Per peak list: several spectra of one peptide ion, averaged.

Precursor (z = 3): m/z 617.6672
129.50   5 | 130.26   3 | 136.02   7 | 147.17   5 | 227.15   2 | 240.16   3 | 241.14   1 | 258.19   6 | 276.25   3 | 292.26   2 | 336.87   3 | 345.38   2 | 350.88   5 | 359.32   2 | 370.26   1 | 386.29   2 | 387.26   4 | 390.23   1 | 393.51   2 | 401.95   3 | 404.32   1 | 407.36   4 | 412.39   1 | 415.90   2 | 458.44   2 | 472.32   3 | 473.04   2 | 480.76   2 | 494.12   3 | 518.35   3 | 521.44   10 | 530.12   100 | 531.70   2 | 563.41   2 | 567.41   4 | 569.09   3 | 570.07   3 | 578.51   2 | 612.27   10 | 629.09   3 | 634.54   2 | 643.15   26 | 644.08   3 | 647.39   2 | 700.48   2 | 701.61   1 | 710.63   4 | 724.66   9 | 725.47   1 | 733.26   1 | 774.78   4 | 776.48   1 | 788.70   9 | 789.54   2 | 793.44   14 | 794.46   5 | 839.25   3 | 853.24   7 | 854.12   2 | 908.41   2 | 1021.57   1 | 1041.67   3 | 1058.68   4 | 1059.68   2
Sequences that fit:
1. VRRPAHLLDPEYQEK	secure
Modified residues: none
Formula: C82H131N25O24
Theoretical neutral mass: 1849.9799 Da
Explained intensity: 65%
Bond coverage: 8 of 14
Order not shown by the fragments: V1-H6, P10-E11
Annotated peaks: 530.12 (b9++); 643.15 (b11++); 793.44 (y6); 724.66 (b12++); 788.70 (b13++); 853.24 (b14++); 258.19 (y2-H2O); 147.17 (y1); 794.46 (y6 iso1); 1058.68 (b9); 567.41 (y4); 387.26 (y3-NH3); 276.25 (y2); 1041.67 (b9-NH3); 472.32 (b8++); 359.32 (b6++); 700.48 (b6-NH3); 415.90 (b7++); 1059.68 (b9 iso1); 386.29 (y3-H2O); 908.41 (y7); 701.61 (b6-NH3 iso1); 1021.57 (y8)

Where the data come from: The sample was sourced from Zea mays. Fragmentation technique: HCD. Expect fragment mass errors of up to 0.5 m/z.